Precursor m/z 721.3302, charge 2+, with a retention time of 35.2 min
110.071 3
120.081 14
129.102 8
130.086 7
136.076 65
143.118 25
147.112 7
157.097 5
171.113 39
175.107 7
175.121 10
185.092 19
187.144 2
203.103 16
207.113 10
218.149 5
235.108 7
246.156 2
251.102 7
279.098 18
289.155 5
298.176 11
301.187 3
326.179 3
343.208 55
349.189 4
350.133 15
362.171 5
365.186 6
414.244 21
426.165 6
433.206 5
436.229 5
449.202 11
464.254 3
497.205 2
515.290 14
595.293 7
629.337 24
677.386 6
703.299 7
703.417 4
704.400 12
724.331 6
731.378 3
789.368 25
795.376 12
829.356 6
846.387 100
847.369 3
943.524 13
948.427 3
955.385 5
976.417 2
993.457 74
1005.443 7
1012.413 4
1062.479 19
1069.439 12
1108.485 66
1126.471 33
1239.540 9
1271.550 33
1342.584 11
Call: TTLGGGC[Carbamidomethyl]AEMVM[Oxidation]AK (fairly high, 85%); or TTLGGGC[Carbamidomethyl]AEM[Oxidation]VMAK (very low, 10%)
Modified residues: carbamidomethylation on C7 and oxidation on M12; Chemical formula: C57H100N16O21S3; Calculated mass: 1440.6411 Da; Mass error: +3.3 ppm; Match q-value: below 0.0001; Protein match: CCT-beta (SMACR_03648, A0A8S9A137); Position in protein: 358-371; Observed mass: 1440.646 Da
Peak labels for the leading candidate:
110.071 3 n/a
120.081 14 n/a
129.102 8 y(1)-H2O+
130.086 7 y(1)-NH3+
136.076 65 n/a
143.118 25 n/a
147.112 7 y(1)+
157.097 5 n/a
171.113 39 n/a
175.107 7 a(2)+
175.121 10 n/a
185.092 19 b(2)-H2O+
187.144 2 n/a
203.103 16 b(2)+
207.113 10 n/a
218.149 5 y(2)+
235.108 7 n/a
246.156 2 n/a
251.102 7 n/a
279.098 18 n/a
289.155 5 n/a
298.176 11 b(3)-H2O+
301.187 3 y(3)-CH4SO+
326.179 3 n/a
343.208 55 n/a
349.189 4 n/a
350.133 15 n/a
362.171 5 n/a
365.186 6 y(3)+
414.244 21 n/a
426.165 6 n/a
433.206 5 n/a
436.229 5 n/a
449.202 11 n/a
464.254 3 y(4)+
497.205 2 n/a
515.290 14 n/a
595.293 7 y(5)+
629.337 24 n/a
677.386 6 n/a
703.299 7 n/a
703.417 4 n/a
704.400 12 n/a
724.331 6 y(6)+
731.378 3 y(7)-CH4SO+
789.368 25 n/a
795.376 12 y(7)+
829.356 6 b(9)-H2O+
846.387 100 n/a
847.369 3 b(9)+
943.524 13 n/a
948.427 3 y(9)-CH4SO+
955.385 5 n/a
976.417 2 n/a
993.457 74 n/a
1005.443 7 y(10)-CH4SO+
1012.413 4 y(9)+
1062.479 19 n/a
1069.439 12 y(10)+
1108.485 66 n/a
1126.471 33 y(11)+
1239.540 9 y(12)+
1271.550 33 n/a
1342.584 11 n/a

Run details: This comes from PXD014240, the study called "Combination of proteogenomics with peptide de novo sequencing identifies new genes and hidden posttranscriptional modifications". Sample from Sordaria macrospora. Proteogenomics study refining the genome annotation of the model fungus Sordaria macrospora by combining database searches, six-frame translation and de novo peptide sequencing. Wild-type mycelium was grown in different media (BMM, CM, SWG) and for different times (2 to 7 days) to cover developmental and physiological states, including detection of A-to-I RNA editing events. Protein digestion was performed with trypsin.